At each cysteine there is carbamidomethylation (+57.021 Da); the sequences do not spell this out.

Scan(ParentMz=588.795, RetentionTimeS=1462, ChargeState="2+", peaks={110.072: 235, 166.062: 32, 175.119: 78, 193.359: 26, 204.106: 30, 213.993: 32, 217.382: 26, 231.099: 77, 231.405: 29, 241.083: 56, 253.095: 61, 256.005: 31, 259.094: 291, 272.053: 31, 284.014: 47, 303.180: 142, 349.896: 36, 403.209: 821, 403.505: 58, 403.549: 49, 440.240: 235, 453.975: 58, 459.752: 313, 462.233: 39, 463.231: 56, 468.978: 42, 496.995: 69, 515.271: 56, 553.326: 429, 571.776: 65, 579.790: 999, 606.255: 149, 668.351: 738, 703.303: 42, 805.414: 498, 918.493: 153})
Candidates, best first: {"EEIHDLHQR": "almost certain"}
Modifications: none; Cleavages seen: 7 of 8; Protein: Epoxide hydrolase 1 (EPHX1, P07099); Location: 58-66; Organism: Homo sapiens; Order not shown by the fragments: none
Fragment ions: immonium H at 110.072; y1 at 175.119; a2 at 231.099; b2-H2O at 241.083; int. HD at 253.095; b2 at 259.094; y2 at 303.180; y6^2 at 403.209; y3 at 440.240; y7^2 at 459.752; y8-H2O^2 at 515.271; y4 at 553.326; p-H2O^2 at 579.790; b5-H2O at 606.255; y5 at 668.351; y6 at 805.414; y7 at 918.493

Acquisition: The analysed material came from Homo sapiens. Fragmentation method: HCD.